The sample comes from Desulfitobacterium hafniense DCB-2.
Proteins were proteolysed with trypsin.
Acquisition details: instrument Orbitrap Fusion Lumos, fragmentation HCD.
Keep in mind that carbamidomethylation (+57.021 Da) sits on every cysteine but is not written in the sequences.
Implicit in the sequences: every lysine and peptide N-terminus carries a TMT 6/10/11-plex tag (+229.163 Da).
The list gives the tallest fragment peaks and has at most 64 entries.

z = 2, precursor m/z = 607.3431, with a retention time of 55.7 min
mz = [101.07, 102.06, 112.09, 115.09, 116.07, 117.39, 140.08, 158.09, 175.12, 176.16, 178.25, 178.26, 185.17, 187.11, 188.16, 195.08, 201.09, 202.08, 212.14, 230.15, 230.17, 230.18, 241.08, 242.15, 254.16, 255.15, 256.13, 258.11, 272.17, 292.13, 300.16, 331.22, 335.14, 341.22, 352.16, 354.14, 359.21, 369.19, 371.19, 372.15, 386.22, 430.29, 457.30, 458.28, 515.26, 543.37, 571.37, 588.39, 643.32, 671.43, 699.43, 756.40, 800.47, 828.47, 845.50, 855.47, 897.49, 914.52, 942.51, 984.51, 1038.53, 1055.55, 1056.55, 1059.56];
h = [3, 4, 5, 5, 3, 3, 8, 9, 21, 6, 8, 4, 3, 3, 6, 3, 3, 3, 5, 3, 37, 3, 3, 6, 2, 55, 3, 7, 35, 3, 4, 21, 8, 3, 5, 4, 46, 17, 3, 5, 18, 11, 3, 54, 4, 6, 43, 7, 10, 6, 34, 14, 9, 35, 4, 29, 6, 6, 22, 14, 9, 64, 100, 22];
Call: EVIQENPR, confident
Modifications: only the fixed ones
Explained intensity: 65%
Bond coverage: 7 of 7
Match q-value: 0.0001
Protein match: Adenylosuccinate lyase (Dhaf_4928, B8G0I6)
Species: Desulfitobacterium hafniense
Measured neutral mass: 1212.672 Da
Order taken from the database: none
Ion assignments: 255.15 y2-NH3, 458.28 b2, 359.21 b1, 571.37 b3, 230.17 tag ion, 828.47 b5, 272.17 y2, 699.43 b4, 855.47 y7, 942.51 b6, 331.22 a1, 175.12 y1, 386.22 y3, 369.19 y3-NH3, 756.40 y6, 430.29 a2, 643.32 y5, 800.47 a5, 158.09 y1-NH3, 258.11 internal QE, 543.37 a3, 671.43 a4, 914.52 a6, 242.15 internal IQ, 372.15 internal QEN, 112.09 immonium R-NH3, 515.26 y4, 102.06 immonium E, 354.14 internal QEN-H2O, 101.07 immonium Q, 341.22 internal VIQ, 371.19 internal IQE, 254.16 y2-H2O